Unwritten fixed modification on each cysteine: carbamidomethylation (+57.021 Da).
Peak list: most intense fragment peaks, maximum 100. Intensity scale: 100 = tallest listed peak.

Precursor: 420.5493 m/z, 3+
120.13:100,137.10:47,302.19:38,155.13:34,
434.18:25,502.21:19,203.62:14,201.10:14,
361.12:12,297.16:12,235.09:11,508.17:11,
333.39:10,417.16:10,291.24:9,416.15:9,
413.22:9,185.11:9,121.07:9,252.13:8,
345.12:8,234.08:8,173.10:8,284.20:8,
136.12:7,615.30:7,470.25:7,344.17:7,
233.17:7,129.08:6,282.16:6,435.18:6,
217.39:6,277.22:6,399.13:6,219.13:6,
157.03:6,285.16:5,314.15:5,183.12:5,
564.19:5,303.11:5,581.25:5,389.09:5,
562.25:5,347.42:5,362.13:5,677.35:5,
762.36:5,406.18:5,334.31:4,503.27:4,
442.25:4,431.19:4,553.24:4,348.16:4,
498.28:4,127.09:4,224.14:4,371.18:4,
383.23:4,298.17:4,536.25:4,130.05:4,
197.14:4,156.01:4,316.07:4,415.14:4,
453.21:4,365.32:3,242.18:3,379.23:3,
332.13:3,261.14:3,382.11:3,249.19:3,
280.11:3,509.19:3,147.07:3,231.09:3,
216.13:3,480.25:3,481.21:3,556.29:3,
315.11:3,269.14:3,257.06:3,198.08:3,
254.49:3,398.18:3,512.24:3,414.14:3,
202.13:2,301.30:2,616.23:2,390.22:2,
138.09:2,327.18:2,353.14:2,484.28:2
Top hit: M(ox)VNHFIAEFK(+8) [0.99]
Modified residues: oxidation on M1 and a heavy SILAC label on K10; Formula: C52[13C]6H86N12[15N]2O15S; Theoretical neutral mass: 1258.6260 Da; Matched intensity: 38%; Protein: Heat shock cognate 71 kDa protein (HSPA8, P11142); Protein positions: 237-246
Ion assignments: {"120.13": "Imm-F", "137.10": "y1-H2O+", "302.19": "y2+", "155.13": "y1+", "502.21": "y4+", "361.12": "b3+", "413.22": "y3-H2O+", "615.30": "y5+", "762.36": "y6+", "503.27": "y4+ M+1", "431.19": "y3+", "414.14": "y3-H2O+ M+1", "616.23": "y5+ M+1"}

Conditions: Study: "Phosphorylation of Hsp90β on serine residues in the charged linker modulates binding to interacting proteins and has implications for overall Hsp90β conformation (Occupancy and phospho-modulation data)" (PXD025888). organism=Homo sapiens. MS used: Orbitrap Fusion. Fragment tolerance: 0.5 m/z.